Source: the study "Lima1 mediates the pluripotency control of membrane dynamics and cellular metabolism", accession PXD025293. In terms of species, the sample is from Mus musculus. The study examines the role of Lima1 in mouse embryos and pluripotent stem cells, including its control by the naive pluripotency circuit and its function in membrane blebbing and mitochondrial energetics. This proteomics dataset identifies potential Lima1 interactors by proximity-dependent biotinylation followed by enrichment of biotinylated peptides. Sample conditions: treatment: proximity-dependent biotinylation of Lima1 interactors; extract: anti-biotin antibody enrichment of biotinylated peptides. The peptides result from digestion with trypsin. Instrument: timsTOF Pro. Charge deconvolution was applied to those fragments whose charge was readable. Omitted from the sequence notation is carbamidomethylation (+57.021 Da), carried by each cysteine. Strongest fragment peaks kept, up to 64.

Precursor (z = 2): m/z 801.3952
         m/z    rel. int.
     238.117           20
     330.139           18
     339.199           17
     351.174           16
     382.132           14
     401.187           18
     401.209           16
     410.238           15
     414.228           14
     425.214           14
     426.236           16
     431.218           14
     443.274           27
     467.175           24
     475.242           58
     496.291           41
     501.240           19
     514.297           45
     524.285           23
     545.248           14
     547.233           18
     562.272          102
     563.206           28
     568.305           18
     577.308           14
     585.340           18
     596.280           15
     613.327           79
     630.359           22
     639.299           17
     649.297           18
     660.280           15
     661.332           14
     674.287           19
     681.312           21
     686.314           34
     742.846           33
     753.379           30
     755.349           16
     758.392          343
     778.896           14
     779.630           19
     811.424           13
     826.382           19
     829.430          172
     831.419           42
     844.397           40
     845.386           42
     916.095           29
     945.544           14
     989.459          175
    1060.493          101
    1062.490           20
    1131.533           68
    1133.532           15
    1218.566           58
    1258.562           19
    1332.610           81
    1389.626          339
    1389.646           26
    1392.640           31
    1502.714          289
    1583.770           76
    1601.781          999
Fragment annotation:
1601.78,precursor+
758.39,y6+
1389.63,y14+
1502.71,y15+
989.46,y8+
829.43,y7+
562.27,y4+
1060.49,y9+
1332.61,y13+
613.33,b8+
1131.53,y10+
1218.57,y11+
475.24,y3+
844.40,b10+
686.31,y14-H2O++
524.29,b7-H2O+
826.38,b10-H2O+
1258.56,y12-NH3+
755.35,b9-H2O+
545.25,y4-NH3+
811.42,y7-H2O+
Candidate: VLGGGSAACAPVSHYR
Reliability: 99%
Elemental formula: C68H108N22O21S
From protein: Phosphorylated adapter RNA export protein (Phax, Q9JJT9)
Location: 34-49
Protein's organism: Mus musculus
Measured neutral mass: 1600.776 Da